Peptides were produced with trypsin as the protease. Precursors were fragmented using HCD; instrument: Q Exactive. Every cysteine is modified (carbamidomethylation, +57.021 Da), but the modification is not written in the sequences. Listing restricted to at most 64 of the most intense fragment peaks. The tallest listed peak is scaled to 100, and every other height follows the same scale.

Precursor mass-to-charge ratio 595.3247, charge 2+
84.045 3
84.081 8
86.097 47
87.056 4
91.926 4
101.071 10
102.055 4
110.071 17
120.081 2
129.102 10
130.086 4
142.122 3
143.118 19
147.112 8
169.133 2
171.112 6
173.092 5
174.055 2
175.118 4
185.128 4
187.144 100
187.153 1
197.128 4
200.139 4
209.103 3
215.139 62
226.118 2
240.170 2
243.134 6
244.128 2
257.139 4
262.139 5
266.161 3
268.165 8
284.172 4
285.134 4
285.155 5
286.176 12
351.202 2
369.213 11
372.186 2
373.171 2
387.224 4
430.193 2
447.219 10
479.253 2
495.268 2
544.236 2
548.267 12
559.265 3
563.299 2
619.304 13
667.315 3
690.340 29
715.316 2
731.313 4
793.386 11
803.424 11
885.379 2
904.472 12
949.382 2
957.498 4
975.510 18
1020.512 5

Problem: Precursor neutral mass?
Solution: Mass (neutral) 1188.635 Da, computed as (m/z − 1.00728) × 2.

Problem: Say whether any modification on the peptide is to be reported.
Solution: No, none.

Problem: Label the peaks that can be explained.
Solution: 84.045: Q-NH3 immonium, 84.081: K-NH3 immonium, 86.097: L/I immonium, 101.071: Q immonium, 129.102: y1-H2O, 130.086: y1-NH3, 147.112: y1, 173.092: AT internal, 185.128: LA internal, 187.144: a2, 197.128: b2-H2O, 215.139: b2, 244.128: y2-H2O, 262.139: y2, 268.165: b3-H2O, 286.176: b3, 369.213: b4-H2O, 372.186: y3-H2O, 373.171: y3-NH3, 387.224: b4, 430.193: y4-NH3, 447.219: y4, 479.253: y10-H2O++, 548.267: y5, 619.304: y6, 690.340: y7, 803.424: y8, 904.472: y9, 957.498: y10-H2O, 975.510: y10

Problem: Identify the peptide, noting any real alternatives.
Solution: {"TLATIAATGQDK": "confident"}

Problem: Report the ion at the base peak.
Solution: What appears at m/z 187.144 is a2, namely the first 2 residues (TL), charge 1+, minus CO.